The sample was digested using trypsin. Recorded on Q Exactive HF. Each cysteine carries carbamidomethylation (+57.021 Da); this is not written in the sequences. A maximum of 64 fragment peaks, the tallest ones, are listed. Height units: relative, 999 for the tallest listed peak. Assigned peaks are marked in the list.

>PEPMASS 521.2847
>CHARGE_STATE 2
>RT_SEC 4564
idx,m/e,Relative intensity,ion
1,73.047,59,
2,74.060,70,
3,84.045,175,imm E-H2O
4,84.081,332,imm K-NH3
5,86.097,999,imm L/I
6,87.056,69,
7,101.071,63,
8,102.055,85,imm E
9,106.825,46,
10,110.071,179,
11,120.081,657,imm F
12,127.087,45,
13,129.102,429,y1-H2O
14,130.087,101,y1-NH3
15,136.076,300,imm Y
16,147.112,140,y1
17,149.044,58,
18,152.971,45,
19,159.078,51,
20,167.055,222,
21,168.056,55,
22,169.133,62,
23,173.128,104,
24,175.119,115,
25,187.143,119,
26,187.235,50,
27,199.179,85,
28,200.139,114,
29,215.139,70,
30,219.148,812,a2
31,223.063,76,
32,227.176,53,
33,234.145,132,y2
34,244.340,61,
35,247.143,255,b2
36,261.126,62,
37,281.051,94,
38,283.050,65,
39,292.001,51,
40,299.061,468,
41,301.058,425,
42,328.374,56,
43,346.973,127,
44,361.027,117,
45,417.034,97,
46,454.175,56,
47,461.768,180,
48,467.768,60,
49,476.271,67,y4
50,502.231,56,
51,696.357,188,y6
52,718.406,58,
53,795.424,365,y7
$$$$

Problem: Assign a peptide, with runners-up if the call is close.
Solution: FVVGYIESK
Estimated confidence: 99%

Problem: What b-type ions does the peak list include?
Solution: b2.

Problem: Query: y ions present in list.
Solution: y1, y2, y4, y6 and y7.

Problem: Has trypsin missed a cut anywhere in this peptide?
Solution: Zero.

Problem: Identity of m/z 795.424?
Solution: Identity of m/z 795.424: y7 - the last 7 residues (VGYIESK), charge 1+.